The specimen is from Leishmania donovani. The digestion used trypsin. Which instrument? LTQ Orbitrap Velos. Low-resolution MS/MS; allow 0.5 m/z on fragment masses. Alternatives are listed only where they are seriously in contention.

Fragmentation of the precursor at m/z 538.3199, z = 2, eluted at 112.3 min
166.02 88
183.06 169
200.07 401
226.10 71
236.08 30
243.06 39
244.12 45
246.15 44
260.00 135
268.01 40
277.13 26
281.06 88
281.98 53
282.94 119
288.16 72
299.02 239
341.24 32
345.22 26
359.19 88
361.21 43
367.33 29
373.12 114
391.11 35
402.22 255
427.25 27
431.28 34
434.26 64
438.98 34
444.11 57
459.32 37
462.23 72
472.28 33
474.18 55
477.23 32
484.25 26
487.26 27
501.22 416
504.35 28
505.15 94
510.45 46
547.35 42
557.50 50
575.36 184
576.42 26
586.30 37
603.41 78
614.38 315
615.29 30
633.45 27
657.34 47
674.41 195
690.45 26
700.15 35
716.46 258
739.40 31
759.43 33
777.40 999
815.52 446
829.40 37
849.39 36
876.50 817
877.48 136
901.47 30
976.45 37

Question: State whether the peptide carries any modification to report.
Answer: No, there is none to report.

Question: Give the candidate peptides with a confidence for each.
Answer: AQVYLVNLR 99%

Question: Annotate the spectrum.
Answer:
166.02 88 [none]
183.06 169 [b2-NH3+]
200.07 401 [b2+]
226.10 71 [none]
236.08 30 [none]
243.06 39 [none]
244.12 45 [none]
246.15 44 [none]
260.00 135 [none]
268.01 40 [none]
277.13 26 [none]
281.06 88 [b3-H2O+]
281.98 53 [none]
282.94 119 [none]
288.16 72 [y2+]
299.02 239 [b3+]
341.24 32 [none]
345.22 26 [none]
359.19 88 [none]
361.21 43 [none]
367.33 29 [none]
373.12 114 [none]
391.11 35 [none]
402.22 255 [y3+]
427.25 27 [none]
431.28 34 [none]
434.26 64 [none]
438.98 34 [none]
444.11 57 [b4-H2O+]
459.32 37 [none]
462.23 72 [b4+]
472.28 33 [none]
474.18 55 [none]
477.23 32 [none]
484.25 26 [y4-NH3+]
487.26 27 [none]
501.22 416 [y4+]
504.35 28 [none]
505.15 94 [none]
510.45 46 [none]
547.35 42 [none]
557.50 50 [none]
575.36 184 [b5+]
576.42 26 [b5+ isotope]
586.30 37 [none]
603.41 78 [none]
614.38 315 [y5+]
615.29 30 [y5+ isotope]
633.45 27 [none]
657.34 47 [b6-NH3+]
674.41 195 [b6+]
690.45 26 [none]
700.15 35 [none]
716.46 258 [none]
739.40 31 [none]
759.43 33 [y6-H2O+]
777.40 999 [y6+]
815.52 446 [none]
829.40 37 [none]
849.39 36 [none]
876.50 817 [y7+]
877.48 136 [y7+ isotope]
901.47 30 [b8+]
976.45 37 [none]

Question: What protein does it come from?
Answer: PCI domain family protein (CGC21_19055, A0A3Q8IBF9), residues 8 to 16; it is shared, with other genes numbering 1.

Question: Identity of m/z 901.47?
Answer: m/z 901.47 corresponds to b8+, i.e. the first 8 residues (AQVYLVNL), charge 1+.

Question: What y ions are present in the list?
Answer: y2, y3, y4, y5, y6 and y7.